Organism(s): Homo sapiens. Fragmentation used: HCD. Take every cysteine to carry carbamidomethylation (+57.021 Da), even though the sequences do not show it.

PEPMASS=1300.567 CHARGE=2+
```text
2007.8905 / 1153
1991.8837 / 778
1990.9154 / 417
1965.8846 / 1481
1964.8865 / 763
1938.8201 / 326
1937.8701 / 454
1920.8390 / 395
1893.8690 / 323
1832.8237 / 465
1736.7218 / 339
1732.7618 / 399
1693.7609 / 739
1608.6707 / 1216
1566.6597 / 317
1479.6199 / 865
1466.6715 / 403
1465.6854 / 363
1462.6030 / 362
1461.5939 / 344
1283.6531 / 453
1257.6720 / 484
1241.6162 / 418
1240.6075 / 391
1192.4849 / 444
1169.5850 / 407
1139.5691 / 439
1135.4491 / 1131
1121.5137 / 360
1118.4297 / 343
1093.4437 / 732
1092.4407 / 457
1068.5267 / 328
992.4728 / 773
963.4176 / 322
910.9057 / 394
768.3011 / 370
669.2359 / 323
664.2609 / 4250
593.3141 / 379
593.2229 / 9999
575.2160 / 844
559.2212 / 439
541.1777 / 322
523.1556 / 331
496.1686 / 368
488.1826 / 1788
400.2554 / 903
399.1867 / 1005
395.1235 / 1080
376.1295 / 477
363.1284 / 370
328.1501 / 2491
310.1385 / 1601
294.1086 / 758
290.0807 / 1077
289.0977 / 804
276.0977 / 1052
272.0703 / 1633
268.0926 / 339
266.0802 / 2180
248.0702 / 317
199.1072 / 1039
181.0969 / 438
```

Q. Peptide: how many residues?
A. 23 residues long.

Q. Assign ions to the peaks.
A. 266.08 -> y2 +CS, 395.12 -> y3 +E, 496.17 -> y4 +T, 593.22 -> y5 +P, 664.26 -> y6 +A, 992.47 -> y9 +KTV, 1121.51 -> y10 +E, 1465.69 -> y14, 1832.82 -> y17 +THE, 294.11 -> b2 +[Carbamyl]-SY, 541.18 -> b4 +SC, 669.24 -> b5 +Q, 768.30 -> b6 +V, 1135.45 -> b9 +THE, 1192.48 -> b10 +G, 1479.62 -> b13 +STV, 1608.67 -> b14 +E, 2007.89 -> b18, 248.07 -> y2-H2O, 575.22 -> y5-H2O, 276.10 -> b2-H2O, 363.13 -> b3-H2O, 523.16 -> b4-H2O, 1118.43 -> b9-NH3, 1461.59 -> b13-H2O, 1462.60 -> b13-NH3, 181.10 -> int PT-H2O, 199.11 -> int PT, 272.07 -> int EC-H2O, 289.10 -> int CQ, 290.08 -> int EC, 310.14 -> int PTE-H2O, 328.15 -> int PTE, 376.13 -> int SCQ, 399.19 -> int APTE, 400.26 -> int KTVA, 488.18 -> int PTEC

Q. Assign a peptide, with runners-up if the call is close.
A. [Carbamyl]-SYSCQVTHEGSTVEKTVAPTECS (confidence 0.99)

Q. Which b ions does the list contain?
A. b2, b4, b5, b6, b9, b10, b13, b14 and b18.

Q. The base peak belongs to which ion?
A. m/z 593.2229 is y5: the last 5 residues (PTECS), charge 1+.

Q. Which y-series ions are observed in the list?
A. y2, y3, y4, y5, y6, y9, y10, y14 and y17.